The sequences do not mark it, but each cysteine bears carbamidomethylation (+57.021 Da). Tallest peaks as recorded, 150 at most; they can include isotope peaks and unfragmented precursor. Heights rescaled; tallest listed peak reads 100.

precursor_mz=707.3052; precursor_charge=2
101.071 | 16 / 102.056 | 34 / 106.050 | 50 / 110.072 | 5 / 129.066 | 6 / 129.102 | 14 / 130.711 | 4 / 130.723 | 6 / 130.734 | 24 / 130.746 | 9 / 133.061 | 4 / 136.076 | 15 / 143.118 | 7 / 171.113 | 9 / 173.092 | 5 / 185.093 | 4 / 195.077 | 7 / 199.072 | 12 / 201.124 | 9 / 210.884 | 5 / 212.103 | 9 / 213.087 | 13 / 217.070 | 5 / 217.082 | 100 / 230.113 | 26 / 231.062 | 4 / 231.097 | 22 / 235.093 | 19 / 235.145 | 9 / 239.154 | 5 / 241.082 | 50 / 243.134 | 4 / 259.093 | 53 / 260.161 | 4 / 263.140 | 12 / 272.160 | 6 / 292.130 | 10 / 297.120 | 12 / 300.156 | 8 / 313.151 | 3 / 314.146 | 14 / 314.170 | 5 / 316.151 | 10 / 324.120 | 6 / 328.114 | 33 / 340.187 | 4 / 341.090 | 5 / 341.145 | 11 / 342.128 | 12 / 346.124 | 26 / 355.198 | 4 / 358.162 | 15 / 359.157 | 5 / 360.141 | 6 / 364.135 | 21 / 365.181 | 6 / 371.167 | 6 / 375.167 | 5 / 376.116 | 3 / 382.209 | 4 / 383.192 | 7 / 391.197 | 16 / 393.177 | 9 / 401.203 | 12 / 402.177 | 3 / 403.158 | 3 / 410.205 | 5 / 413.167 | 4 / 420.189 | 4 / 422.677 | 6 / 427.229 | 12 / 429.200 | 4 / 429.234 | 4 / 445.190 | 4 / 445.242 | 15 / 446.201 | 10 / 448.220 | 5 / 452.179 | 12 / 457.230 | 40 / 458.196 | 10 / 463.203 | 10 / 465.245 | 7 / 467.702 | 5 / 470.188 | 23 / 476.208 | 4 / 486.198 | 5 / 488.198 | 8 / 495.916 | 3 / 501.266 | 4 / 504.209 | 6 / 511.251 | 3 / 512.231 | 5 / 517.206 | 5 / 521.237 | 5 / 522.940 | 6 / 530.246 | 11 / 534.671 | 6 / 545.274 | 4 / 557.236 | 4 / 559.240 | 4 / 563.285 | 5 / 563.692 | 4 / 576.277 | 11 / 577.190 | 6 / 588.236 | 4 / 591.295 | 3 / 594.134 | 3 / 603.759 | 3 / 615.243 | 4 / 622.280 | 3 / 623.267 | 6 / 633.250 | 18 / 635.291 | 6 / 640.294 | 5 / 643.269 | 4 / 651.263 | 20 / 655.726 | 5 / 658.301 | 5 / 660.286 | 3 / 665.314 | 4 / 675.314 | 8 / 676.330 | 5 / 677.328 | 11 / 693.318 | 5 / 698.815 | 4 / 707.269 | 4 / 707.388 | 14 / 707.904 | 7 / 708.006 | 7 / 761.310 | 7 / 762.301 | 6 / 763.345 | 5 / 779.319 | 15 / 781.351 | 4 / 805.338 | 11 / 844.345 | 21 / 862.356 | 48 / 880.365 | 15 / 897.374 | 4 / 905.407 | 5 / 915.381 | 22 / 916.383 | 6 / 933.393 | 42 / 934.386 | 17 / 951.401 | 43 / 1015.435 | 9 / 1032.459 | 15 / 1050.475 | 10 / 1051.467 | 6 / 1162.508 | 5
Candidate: EETQYQTAVEES
Confidence: 99%
Other possibilities: nothing close
PTMs: none; Elemental formula: C58H88N14O27; Precursor error: +1.1 ppm; Matched intensity: 54%; Cleavages seen: 10 of 11; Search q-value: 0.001; Taxon: Homo sapiens; Measured neutral mass: 1412.596 Da; Order not fixed by the main ion series: none
What each peak is: [(106.050, "y(1)"), (235.093, "y(2)"), (364.135, "y(3)"), (463.203, "y(4)"), (635.291, "y(6)"), (763.345, "y(7)"), (259.093, "b(2)"), (360.141, "b(3)"), (488.198, "b(4)"), (651.263, "b(5)"), (779.319, "b(6)"), (880.365, "b(7)"), (951.401, "b(8)"), (1050.475, "b(9)"), (217.082, "y(2)-H2O"), (346.124, "y(3)-H2O"), (445.190, "y(4)-H2O"), (241.082, "b(2)-H2O"), (342.128, "b(3)-H2O"), (470.188, "b(4)-H2O"), (633.250, "b(5)-H2O"), (761.310, "b(6)-H2O"), (762.301, "b(6)-NH3"), (862.356, "b(7)-H2O"), (933.393, "b(8)-H2O"), (1032.459, "b(9)-H2O"), (102.056, "a(1)"), (231.097, "a(2)"), (623.267, "a(5)"), (143.118, "internal AV-CO"), (171.113, "internal AV"), (173.092, "internal TA"), (212.103, "internal TQ-H2O"), (230.113, "internal TQ"), (272.160, "internal TAV"), (292.130, "internal QY"), (300.156, "internal AVE"), (341.145, "internal ETQ-H2O"), (358.162, "internal VEE"), (359.157, "internal ETQ"), (375.167, "internal TQY-H2O"), (393.177, "internal TQY"), (401.203, "internal TAVE"), (420.189, "internal QYQ"), (429.200, "internal AVEE"), (521.237, "internal TQYQ"), (101.071, "immonium Q"), (136.076, "immonium Y")]

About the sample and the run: Taxon: Homo sapiens. The peptides were measured without protease digestion. Instrument for these spectra: Q Exactive HF.